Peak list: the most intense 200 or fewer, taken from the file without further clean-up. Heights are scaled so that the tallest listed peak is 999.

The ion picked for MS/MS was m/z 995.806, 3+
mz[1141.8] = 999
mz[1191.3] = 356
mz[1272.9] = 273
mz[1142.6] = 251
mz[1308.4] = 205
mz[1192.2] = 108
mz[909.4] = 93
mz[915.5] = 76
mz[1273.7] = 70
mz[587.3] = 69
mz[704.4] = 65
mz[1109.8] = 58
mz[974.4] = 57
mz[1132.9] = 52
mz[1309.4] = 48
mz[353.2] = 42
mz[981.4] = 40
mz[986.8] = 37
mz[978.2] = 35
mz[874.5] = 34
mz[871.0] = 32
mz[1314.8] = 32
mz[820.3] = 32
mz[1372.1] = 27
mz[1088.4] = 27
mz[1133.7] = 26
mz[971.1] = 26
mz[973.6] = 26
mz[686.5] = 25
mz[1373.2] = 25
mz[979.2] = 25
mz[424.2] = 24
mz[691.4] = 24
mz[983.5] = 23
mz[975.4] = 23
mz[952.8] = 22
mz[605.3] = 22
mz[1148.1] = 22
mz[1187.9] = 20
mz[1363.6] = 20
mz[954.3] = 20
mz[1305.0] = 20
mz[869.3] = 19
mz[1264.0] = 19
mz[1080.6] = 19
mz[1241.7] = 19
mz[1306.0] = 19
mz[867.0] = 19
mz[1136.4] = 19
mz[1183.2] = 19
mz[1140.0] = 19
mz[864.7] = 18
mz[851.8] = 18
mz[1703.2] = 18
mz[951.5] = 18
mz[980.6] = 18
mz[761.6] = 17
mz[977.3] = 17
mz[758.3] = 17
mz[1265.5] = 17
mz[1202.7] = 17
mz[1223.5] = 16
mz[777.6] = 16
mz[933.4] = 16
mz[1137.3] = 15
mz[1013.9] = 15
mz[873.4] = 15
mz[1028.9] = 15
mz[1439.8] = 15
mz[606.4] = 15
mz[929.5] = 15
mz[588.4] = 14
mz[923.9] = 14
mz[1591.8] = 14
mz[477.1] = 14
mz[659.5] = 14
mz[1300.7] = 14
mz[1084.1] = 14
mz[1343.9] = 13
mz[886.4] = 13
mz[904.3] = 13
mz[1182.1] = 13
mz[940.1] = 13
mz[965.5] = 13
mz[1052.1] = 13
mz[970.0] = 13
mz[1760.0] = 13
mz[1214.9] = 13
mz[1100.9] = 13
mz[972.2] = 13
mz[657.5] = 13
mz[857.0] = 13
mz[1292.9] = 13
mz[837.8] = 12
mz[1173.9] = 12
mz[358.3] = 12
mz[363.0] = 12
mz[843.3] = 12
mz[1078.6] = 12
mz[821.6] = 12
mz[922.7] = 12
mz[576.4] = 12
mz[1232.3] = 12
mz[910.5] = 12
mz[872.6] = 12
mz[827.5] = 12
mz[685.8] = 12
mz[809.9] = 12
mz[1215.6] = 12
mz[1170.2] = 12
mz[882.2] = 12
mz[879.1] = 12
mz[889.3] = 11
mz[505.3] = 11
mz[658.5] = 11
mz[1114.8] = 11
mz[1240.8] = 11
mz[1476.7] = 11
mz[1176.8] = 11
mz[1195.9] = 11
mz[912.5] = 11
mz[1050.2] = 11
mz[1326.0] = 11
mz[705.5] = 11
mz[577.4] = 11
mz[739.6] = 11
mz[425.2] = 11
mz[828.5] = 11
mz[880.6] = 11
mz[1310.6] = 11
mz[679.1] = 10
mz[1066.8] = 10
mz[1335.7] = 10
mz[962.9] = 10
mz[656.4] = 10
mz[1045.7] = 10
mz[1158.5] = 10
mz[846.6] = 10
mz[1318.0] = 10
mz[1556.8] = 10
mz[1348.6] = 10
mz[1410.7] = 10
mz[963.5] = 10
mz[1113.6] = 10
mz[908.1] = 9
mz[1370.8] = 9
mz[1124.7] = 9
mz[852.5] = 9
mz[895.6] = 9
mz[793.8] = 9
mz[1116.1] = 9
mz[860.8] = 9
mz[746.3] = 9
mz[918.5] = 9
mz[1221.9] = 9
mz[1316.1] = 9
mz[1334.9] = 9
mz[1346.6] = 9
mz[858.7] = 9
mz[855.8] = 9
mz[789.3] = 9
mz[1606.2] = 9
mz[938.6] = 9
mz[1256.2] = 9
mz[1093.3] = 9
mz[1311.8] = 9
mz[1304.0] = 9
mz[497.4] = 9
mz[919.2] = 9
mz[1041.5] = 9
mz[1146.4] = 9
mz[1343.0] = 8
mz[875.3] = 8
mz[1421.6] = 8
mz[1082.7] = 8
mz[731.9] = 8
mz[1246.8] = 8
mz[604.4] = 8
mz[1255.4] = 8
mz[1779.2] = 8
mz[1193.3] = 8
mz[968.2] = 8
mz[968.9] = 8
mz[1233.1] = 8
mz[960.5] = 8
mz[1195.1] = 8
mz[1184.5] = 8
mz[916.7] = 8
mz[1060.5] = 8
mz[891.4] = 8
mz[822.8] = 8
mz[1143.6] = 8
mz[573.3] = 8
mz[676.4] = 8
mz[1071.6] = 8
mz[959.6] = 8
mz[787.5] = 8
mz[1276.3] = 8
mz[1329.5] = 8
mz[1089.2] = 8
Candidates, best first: {"ELQAYVPEDSLSKDSNEM(ox)IESVFGPGK": "99%"}
PTMs: oxidation on M18 | Molecular formula: C129H201N31O48S | Calculated monoisotopic mass: 2984.3961 Da | Explained intensity: 42% | Cleavages seen: 9 of 26 | From protein: ABC-type transport system, sugar-family extracellular solute-binding protein (CD630_25500, Q182N7) | Protein positions: 248-274 | Species: Clostridioides difficile | Neutral mass: 2984.396 Da | Order taken from the database: E1-L2, P7-D9, S10-L11, S12-I19, S21-K27
Labelled peaks:
| m/z | ion |
|---|---|
| 691.4 | y7 |
| 820.3 | y8 |
| 871.0 | y16^2 |
| 971.1 | y18^2 |
| 1141.8 | y21^2 |
| 1191.3 | y22^2 |
| 1272.9 | y23^2 |
| 1308.4 | y24^2 |
| 1372.1 | y25^2 |
| 605.3 | b5 |
| 704.4 | b6 |
| 1148.1 | b20^2 |
| 909.4 | y25-18^3 |
| 353.2 | b3-18 |
| 424.2 | b4-18 |
| 705.5 | b6+i |

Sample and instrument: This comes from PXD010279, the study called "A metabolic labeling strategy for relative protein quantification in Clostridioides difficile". The biological source of the sample is Clostridioides difficile 630. The sample: strain: 630Δerm; material: cells; extract: cytosolic protein fraction; medium: brain heart infusion (BHI) complex medium; time: late exponential phase; internal standard: 15N-labelled cells grown on 15N-CDCM. Digestion protease: trypsin. The instrument in this experiment was LTQ Orbitrap Velos; ions were fragmented by CID. Fragments were measured at unit resolution, so match them within 0.5 m/z.